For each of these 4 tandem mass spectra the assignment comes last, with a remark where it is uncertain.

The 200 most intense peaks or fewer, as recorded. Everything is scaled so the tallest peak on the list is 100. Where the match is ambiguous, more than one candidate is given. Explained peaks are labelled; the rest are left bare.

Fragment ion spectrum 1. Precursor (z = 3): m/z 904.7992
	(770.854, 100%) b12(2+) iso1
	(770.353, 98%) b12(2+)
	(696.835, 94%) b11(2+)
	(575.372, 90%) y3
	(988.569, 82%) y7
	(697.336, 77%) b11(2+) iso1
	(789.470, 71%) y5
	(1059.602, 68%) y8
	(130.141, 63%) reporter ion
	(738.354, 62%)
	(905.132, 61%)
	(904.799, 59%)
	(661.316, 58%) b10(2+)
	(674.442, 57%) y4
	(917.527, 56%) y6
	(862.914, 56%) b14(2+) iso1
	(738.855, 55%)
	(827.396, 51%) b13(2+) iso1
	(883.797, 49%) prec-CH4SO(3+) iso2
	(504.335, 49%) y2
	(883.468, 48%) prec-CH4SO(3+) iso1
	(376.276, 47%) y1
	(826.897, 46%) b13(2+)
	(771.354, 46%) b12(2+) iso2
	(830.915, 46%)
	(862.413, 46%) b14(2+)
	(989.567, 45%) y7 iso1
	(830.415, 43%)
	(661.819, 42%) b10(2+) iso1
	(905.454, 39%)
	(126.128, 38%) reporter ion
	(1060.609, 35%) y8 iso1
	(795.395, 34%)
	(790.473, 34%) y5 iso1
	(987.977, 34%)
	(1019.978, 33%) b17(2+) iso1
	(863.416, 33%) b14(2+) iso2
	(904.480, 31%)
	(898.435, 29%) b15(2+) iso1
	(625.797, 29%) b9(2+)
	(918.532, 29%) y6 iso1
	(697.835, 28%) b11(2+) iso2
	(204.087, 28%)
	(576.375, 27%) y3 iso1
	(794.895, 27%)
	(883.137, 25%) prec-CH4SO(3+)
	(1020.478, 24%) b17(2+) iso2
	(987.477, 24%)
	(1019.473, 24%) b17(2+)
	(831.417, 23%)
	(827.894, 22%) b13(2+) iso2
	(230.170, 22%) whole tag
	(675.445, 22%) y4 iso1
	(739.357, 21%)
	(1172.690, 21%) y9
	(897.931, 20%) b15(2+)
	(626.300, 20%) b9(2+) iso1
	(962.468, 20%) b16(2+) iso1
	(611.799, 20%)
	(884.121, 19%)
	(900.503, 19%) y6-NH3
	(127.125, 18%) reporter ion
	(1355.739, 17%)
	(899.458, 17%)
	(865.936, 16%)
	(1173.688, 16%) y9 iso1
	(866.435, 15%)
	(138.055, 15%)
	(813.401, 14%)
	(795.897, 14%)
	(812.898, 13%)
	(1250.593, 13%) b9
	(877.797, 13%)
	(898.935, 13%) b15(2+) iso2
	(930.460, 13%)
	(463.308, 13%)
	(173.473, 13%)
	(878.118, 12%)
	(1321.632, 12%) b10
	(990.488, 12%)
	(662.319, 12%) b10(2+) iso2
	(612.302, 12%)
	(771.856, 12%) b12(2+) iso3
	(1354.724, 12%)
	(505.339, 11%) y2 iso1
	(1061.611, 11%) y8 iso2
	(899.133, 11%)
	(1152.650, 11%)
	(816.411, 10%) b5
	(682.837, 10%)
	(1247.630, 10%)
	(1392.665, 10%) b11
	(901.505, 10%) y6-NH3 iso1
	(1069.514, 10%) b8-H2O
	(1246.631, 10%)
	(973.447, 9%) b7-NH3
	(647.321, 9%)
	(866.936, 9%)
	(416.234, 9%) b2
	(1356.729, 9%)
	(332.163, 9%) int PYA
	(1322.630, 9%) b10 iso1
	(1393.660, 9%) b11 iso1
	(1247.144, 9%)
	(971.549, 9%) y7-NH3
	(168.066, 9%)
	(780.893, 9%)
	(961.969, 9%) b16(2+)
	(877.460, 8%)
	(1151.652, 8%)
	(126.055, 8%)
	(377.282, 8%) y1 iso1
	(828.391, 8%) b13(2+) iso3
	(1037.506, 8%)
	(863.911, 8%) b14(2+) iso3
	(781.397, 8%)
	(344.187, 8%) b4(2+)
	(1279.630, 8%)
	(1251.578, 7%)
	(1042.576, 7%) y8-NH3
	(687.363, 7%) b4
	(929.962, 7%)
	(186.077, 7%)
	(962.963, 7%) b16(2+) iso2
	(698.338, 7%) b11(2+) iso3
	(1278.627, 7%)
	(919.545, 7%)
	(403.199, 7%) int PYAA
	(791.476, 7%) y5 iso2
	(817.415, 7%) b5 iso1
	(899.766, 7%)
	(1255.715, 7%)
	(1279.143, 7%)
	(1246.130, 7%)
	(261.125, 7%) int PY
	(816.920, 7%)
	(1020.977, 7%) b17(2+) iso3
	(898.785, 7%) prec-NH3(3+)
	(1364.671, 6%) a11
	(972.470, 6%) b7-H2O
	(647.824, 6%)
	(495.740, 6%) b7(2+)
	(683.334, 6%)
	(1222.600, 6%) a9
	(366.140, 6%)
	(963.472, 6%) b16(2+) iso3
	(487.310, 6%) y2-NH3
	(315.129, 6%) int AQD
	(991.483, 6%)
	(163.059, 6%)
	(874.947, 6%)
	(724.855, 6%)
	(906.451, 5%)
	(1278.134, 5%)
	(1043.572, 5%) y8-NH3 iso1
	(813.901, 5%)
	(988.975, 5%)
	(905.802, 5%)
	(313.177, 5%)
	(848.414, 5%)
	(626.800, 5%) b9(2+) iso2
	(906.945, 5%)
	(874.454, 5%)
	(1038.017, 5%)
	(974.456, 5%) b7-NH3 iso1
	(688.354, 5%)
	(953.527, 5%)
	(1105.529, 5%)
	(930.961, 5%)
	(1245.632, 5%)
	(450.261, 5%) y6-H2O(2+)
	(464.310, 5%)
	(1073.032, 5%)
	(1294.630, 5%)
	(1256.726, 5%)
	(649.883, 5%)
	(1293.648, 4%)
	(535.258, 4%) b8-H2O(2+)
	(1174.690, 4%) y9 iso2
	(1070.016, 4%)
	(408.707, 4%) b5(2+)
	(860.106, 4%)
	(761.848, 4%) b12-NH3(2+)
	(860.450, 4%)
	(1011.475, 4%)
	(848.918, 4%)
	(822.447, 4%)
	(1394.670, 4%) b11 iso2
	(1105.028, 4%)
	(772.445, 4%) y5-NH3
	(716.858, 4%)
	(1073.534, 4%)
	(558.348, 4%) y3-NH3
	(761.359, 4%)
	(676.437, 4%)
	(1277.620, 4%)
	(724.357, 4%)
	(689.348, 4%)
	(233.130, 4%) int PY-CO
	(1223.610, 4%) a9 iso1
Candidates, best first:
  (+229.16)-ADRDESSPYAAM(+15.99)LAAQDVAQK(+229.16) with an M+1 precursor	secure, 99%

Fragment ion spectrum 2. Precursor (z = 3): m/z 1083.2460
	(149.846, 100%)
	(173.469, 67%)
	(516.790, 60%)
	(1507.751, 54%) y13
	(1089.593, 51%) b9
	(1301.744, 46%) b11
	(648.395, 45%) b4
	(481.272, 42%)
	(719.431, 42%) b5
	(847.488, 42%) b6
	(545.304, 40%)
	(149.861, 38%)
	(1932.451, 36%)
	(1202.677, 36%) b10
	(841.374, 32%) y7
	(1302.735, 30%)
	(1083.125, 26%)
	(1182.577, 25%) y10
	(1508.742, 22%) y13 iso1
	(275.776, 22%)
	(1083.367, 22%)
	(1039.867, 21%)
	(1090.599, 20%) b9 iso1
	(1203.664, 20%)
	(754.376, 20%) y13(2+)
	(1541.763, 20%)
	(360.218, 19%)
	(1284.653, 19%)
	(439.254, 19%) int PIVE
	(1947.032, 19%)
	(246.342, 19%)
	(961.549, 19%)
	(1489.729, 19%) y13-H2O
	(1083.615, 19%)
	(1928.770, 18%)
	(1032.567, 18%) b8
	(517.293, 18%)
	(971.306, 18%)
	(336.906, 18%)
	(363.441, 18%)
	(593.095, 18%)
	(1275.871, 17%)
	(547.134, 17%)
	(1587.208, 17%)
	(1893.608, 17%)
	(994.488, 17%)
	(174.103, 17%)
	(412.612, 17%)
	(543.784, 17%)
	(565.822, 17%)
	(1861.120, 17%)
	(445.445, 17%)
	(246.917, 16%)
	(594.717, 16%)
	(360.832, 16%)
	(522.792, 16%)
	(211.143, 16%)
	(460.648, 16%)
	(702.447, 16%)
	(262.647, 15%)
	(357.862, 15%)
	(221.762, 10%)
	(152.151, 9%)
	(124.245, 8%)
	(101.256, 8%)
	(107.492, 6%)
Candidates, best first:
  (+229.16)-YAAIAQNAGLVPIVEPEVLLDGEHDIDR with an M+1 precursor	probable, 90%

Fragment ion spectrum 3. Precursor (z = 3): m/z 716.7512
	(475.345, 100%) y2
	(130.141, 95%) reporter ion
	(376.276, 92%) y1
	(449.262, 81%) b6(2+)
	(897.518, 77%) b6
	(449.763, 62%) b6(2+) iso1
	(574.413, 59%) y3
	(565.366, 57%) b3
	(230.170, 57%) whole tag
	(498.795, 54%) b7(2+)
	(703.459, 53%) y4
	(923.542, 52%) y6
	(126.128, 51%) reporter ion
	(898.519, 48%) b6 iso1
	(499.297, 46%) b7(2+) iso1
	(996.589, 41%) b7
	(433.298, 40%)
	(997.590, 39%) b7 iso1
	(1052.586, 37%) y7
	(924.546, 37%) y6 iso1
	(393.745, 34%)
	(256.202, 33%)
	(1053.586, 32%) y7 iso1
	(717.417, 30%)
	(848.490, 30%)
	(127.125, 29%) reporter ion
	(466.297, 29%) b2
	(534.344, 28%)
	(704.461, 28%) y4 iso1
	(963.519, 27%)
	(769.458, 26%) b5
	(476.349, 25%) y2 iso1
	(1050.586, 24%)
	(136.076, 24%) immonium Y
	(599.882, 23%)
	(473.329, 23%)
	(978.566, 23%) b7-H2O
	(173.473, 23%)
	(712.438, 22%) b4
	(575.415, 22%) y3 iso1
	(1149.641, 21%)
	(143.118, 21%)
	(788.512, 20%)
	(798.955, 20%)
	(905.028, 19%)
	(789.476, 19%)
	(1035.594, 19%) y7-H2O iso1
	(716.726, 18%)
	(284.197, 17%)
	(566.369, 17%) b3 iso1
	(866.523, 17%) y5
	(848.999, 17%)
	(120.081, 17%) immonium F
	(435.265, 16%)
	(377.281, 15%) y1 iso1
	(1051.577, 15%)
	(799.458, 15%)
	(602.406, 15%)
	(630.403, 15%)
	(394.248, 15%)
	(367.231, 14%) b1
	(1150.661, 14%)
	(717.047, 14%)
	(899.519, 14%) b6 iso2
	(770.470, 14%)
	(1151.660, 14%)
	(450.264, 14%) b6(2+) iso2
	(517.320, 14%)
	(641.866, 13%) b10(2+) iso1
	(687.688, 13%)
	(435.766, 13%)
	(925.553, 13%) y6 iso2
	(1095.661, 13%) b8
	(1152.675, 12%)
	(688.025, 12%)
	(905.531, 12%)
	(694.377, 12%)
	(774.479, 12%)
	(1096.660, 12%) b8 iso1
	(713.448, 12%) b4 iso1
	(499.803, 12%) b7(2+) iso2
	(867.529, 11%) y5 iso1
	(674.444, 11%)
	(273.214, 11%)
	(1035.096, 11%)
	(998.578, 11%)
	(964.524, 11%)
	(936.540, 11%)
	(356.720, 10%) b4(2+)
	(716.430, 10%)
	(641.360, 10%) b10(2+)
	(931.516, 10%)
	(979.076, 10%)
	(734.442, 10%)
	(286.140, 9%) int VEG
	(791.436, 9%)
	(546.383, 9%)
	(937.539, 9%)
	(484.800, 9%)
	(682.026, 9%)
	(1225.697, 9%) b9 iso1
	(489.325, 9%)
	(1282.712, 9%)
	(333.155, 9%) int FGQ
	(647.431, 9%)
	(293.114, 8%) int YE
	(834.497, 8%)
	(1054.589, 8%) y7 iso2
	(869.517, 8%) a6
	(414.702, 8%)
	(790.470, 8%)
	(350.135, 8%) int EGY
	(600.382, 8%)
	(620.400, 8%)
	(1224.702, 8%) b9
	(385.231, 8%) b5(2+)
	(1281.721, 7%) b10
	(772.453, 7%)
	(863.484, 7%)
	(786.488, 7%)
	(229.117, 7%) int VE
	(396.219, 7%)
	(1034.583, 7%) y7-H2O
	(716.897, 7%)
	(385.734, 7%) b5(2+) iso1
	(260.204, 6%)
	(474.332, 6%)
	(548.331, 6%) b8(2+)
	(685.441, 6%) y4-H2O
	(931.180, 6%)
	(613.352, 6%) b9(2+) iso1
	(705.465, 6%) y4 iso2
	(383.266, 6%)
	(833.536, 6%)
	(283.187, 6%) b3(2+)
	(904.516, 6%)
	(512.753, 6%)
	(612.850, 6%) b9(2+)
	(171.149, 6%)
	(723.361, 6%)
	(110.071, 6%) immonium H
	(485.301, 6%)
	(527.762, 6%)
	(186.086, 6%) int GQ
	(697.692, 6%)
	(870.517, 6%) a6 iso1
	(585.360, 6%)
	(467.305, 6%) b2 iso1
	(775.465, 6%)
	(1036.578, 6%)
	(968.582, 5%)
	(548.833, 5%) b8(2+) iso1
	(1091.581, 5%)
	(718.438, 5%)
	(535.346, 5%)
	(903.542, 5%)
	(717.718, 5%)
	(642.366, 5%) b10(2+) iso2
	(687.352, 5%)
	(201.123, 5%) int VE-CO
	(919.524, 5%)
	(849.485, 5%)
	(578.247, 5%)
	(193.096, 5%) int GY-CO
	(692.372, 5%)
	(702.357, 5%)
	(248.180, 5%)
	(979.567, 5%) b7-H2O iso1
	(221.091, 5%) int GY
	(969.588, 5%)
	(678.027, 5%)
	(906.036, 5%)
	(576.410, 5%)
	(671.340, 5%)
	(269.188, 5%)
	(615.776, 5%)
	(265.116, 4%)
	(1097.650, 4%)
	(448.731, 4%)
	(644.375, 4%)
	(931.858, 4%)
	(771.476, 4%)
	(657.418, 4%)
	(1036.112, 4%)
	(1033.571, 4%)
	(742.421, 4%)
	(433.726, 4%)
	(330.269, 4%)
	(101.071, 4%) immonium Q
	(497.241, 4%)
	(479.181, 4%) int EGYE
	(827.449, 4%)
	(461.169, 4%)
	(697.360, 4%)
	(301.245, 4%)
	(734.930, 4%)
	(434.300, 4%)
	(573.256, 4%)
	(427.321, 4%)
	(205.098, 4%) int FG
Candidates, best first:
  (+229.16)-HVVFGQVVEGYEVVK(+229.16) with an M+1 precursor	secure, 99%

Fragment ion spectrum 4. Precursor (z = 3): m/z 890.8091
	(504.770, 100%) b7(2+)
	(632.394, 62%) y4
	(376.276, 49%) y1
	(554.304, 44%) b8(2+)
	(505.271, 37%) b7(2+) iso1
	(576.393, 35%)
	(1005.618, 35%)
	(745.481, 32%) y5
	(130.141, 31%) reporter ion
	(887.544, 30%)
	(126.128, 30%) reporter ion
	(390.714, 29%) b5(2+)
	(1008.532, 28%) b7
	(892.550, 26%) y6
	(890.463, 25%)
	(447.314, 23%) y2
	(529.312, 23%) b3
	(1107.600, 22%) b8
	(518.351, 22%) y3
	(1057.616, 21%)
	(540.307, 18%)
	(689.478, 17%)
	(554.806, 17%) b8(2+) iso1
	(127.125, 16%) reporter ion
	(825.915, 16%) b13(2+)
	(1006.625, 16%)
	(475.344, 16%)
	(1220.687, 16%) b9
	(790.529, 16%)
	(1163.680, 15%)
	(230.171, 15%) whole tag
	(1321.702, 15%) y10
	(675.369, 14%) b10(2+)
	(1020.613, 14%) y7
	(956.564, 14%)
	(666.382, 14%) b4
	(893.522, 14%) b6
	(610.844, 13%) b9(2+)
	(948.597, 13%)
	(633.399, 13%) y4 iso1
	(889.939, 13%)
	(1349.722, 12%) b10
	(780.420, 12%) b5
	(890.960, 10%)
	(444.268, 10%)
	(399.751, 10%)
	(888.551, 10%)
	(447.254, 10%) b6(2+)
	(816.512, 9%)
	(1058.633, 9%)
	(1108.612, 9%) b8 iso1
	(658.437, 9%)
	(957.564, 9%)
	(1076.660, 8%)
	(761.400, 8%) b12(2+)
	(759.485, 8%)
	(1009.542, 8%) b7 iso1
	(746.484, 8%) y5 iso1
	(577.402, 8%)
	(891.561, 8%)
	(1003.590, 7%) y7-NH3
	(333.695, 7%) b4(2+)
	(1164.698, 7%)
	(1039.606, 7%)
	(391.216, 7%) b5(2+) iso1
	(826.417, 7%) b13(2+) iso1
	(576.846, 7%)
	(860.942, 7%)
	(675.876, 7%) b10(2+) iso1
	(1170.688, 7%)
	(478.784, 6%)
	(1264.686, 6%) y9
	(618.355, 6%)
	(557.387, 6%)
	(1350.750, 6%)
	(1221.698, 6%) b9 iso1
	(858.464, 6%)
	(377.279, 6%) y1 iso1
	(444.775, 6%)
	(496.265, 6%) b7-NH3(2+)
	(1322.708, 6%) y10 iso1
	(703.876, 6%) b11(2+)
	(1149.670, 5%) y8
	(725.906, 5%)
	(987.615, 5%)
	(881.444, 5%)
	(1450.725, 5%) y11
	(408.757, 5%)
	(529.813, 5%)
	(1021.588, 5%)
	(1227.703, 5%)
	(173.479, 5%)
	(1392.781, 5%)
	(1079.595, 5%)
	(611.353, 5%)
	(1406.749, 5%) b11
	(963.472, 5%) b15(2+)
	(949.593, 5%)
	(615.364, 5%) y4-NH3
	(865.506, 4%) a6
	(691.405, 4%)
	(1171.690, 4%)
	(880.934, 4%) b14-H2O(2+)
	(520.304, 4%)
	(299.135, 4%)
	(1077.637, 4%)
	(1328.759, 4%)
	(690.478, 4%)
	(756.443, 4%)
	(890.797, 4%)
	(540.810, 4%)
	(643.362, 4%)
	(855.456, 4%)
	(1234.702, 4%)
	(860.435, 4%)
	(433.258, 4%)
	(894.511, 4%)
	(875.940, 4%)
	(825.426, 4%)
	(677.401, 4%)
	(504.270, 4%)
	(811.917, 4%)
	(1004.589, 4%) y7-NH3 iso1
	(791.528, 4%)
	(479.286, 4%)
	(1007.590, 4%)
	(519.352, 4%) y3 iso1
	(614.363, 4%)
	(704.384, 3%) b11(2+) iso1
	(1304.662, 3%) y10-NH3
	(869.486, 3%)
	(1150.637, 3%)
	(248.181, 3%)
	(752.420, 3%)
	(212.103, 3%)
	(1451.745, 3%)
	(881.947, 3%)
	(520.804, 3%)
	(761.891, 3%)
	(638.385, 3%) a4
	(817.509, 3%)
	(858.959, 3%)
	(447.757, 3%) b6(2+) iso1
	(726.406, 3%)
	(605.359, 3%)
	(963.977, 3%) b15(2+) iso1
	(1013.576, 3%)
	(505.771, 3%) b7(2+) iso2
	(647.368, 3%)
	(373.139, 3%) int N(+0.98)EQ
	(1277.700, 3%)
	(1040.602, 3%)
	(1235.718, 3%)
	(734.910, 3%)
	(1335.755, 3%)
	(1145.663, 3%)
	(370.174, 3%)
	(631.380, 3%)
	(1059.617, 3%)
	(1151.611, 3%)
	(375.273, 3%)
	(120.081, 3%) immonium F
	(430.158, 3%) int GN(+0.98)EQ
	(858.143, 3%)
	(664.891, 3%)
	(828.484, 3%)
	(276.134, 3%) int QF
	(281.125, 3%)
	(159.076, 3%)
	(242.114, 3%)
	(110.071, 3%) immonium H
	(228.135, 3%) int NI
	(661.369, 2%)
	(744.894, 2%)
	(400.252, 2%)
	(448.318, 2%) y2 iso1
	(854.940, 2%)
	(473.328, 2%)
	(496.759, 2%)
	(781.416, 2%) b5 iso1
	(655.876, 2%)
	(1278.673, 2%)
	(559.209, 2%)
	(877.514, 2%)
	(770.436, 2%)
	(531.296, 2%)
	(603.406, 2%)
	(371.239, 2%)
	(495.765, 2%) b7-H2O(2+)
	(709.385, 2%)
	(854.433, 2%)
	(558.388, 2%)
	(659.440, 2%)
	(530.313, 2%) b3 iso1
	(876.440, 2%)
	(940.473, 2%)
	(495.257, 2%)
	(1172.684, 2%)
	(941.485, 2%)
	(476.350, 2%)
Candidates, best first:
  (+229.16)-LGEHNIDVLEGN(+0.98)EQFINAAK(+229.16)	favoured, 80%
  (+229.16)-LGEHNIDVLEGNEQ(+0.98)FINAAK(+229.16)	outside chance, 10%

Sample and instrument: The origin of the sample is Chlamydomonas reinhardtii. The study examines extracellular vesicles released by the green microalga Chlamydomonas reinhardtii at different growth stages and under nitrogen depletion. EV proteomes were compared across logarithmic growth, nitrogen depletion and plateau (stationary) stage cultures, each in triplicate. The enzyme used for digestion was trypsin. Acquisition: HCD on Orbitrap Fusion.